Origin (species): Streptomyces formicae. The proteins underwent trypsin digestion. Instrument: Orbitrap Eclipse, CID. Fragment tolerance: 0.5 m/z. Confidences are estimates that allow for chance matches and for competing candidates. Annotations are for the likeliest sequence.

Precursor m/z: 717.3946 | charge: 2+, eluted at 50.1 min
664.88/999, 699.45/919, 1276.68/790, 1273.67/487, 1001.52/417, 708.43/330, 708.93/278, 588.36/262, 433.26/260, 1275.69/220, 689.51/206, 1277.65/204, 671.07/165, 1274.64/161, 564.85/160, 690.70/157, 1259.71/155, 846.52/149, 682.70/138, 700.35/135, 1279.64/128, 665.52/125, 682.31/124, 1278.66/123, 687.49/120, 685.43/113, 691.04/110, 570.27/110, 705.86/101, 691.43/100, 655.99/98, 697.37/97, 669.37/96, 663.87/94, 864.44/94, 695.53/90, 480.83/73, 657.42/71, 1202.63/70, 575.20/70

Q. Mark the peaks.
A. b1 433.26; b5++ 480.83; b2 570.27; y5 588.36; a3 689.51; b3-H2O 699.45; parent-H2O++ 708.43; b4 846.52; y7 864.44; y8 1001.52; b8 1259.71

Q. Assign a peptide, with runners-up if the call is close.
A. [TMTpro]-QHFENSVLR
ID confidence: 99%

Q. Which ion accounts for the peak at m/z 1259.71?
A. At m/z 1259.71 the ion is b8, which denotes the first 8 residues (QHFENSVL), charge 1+.